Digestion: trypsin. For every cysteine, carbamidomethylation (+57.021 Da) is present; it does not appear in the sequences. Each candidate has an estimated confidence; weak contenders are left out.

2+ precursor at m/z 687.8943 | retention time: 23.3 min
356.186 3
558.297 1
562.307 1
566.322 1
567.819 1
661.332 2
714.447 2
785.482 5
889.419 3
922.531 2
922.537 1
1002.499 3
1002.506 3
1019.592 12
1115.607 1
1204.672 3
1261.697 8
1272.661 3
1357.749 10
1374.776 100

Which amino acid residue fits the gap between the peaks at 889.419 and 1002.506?
Between the peaks lies a gap of 113.087, matching leucine or isoleucine (L/I), for which the residue mass is 113.084.

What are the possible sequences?
LGANPHANGGLLLK [confident, 99%]

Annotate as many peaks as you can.
y7 = 714.447 | y8 = 785.482 | y9 = 922.537 | y10 = 1019.592 | y12 = 1204.672 | y13 = 1261.697 | b4 = 356.186 | b7 = 661.332 | b10 = 889.419 | b11 = 1002.506 | b12++ = 558.297 | parent = 1374.776

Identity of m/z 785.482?
The ion observed at m/z 785.482 is y8. It represents the last 8 residues (ANGGLLLK), charge 1+.